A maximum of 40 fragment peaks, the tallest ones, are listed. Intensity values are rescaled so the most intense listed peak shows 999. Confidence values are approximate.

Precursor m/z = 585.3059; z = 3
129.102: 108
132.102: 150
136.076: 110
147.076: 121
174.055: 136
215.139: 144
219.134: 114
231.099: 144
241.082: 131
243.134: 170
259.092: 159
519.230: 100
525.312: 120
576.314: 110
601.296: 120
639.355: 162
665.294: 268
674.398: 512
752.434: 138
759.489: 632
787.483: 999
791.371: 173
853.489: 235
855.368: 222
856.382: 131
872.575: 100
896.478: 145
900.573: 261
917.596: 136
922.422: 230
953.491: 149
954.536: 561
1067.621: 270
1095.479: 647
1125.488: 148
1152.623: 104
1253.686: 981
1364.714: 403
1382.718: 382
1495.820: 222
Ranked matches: {"EELEGEITTLNHKLQ": 0.99}
Molecular formula: C75H124N20O28
Theoretical neutral mass: 1752.8894 Da
Bonds covered: 10 of 14
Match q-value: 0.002
Species: Homo sapiens
What each peak is: {"147.076": "y1", "215.139": "IT internal", "231.099": "a2", "241.082": "b2-18", "243.134": "y2-17", "259.092": "b2", "525.312": "y4", "639.355": "y5", "752.434": "y6", "853.489": "y7", "954.536": "y8", "1067.621": "y9", "1253.686": "y11", "1364.714": "y12-18", "1382.718": "y12", "1495.820": "y13"}

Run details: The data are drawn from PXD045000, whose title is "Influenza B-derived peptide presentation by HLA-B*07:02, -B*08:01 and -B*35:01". This sample is of Homo sapiens origin. The sample: strain: C1R.B*07:02; material: B-lymphoblastoid cells; genotype: transfected with HLA-B*07:02; treatment: uninfected; extract: HLA class I peptides immunopurified with W6/32 antibody; fraction: pool 9. The analysis was done without digesting the sample with a protease. Analysis was carried out on Q Exactive.